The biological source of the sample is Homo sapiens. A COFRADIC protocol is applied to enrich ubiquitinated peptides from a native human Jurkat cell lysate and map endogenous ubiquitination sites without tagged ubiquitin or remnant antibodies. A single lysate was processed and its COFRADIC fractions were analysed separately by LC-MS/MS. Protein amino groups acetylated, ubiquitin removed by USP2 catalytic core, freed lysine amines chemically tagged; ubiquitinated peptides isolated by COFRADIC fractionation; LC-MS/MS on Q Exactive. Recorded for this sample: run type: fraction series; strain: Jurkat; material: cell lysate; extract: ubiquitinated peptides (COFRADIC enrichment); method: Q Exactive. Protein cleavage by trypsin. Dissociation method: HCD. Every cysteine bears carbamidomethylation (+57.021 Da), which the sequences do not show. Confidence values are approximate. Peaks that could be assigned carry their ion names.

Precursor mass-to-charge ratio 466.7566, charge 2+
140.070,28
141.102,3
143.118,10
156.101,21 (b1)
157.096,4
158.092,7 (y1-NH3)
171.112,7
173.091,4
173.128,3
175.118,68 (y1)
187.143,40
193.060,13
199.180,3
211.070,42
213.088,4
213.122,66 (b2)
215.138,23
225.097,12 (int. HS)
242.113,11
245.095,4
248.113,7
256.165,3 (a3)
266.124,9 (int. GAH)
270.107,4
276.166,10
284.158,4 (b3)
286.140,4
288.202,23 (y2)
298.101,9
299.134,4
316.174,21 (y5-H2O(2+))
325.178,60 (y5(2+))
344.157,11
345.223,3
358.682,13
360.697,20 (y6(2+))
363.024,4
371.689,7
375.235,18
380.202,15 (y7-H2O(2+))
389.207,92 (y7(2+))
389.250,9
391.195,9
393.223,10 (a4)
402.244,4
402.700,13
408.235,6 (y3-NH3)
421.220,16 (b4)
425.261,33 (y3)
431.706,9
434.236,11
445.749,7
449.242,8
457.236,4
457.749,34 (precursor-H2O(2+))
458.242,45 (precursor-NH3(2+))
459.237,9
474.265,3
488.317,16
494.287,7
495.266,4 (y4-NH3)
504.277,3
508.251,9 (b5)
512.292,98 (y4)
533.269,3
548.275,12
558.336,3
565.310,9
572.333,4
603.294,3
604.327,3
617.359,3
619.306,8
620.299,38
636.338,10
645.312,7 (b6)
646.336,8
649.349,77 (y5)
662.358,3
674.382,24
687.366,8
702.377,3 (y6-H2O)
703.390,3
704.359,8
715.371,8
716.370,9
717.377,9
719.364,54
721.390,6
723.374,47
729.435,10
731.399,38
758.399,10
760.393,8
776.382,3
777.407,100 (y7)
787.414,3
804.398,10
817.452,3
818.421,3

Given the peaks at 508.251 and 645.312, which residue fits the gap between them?
Gap 137.061: histidine (H), residue mass 137.059.

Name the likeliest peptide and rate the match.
{"[Acetyl]-IGAHSHIR": 0.99}

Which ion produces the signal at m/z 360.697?
m/z 360.697, ion y6(2+), the last 6 residues (AHSHIR), charge 2+.

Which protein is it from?
RuvB-like 2 (RUVBL2, Q9Y230), residues 22 to 29.

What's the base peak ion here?
The ion observed at m/z 777.407 is y7. It represents the last 7 residues (GAHSHIR), charge 1+.